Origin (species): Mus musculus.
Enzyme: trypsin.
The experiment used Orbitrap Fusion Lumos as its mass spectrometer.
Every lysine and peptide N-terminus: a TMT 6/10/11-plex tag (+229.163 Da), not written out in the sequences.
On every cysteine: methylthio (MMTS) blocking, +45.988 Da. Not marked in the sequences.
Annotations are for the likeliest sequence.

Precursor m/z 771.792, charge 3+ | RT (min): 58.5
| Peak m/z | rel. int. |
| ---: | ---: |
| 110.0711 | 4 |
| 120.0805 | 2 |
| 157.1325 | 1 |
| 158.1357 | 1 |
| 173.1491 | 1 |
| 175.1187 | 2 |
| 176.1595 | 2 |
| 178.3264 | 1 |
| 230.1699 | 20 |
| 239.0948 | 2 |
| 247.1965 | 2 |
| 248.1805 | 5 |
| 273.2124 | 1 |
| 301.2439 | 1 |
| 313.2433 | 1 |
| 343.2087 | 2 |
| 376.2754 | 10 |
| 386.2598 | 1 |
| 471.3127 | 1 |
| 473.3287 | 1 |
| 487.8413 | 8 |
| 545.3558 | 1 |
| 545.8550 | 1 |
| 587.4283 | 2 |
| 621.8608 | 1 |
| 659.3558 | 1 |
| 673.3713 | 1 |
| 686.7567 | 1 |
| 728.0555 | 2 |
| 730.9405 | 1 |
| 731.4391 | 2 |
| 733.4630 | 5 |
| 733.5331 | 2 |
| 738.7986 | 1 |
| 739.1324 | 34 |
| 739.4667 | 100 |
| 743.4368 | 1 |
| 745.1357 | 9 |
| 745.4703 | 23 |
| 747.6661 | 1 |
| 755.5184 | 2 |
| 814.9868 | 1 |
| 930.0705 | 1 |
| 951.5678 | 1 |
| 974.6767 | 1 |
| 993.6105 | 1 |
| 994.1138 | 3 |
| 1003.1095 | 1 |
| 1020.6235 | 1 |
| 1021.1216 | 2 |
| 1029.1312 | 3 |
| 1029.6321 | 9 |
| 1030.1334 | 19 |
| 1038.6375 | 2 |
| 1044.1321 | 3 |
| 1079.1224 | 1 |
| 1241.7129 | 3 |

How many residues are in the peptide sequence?
Residues: 11.

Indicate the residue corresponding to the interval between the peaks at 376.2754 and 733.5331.
The gap is 357.2577, which matches lysine (K) with a TMT 6/10/11-plex tag, residue mass 357.2579.

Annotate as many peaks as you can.
cleaved tag (230.1699); y1 (376.2754); y4 2+ (487.8413); y5 2+ (545.3558); y5 2+ isotope (545.8550); b1 (587.4283); y8 2+ (730.9405); y8 2+ isotope (731.4391); y2 (733.5331); parent-H3PO4 3+ (739.1324); b3-H3PO4 (755.5184); y10-H3PO4 2+ (814.9868); y4 (974.6767); b7-H3PO4 (1241.7129)

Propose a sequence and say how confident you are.
1. KVS[Phospho]EIEDQLKK | 99%

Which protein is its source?
Golgb1 protein (Golgb1, B2RWW2), residues 2653 to 2663.